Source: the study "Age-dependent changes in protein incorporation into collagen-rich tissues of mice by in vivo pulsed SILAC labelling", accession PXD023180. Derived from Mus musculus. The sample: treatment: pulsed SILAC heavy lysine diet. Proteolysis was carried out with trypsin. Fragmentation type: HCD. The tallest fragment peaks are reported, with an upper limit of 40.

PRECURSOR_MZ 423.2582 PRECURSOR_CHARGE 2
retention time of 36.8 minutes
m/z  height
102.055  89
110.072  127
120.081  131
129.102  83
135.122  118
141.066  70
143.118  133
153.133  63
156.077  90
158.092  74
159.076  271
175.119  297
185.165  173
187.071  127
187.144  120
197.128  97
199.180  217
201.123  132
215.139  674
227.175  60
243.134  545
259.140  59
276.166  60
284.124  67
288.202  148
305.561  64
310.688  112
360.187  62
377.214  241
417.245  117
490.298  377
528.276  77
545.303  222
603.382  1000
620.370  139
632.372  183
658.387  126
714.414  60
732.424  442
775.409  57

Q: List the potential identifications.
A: LELTTLR - 95%

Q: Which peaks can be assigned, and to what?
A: y1 at 175.119 | y2 at 288.202 | y4 at 490.298 | y5 at 603.382 | y6 at 732.424 | b2 at 243.134 | y1-NH3 at 158.092 | y6-H2O at 714.414 | a2 at 215.139 | Imm-E at 102.055

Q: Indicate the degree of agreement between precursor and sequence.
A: Calculated m/z 423.2582 implies an error of 0.0 ppm.

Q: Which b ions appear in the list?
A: b2.

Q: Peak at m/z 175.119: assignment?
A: That peak, m/z 175.119, is y1: the last residue (R), charge 1+.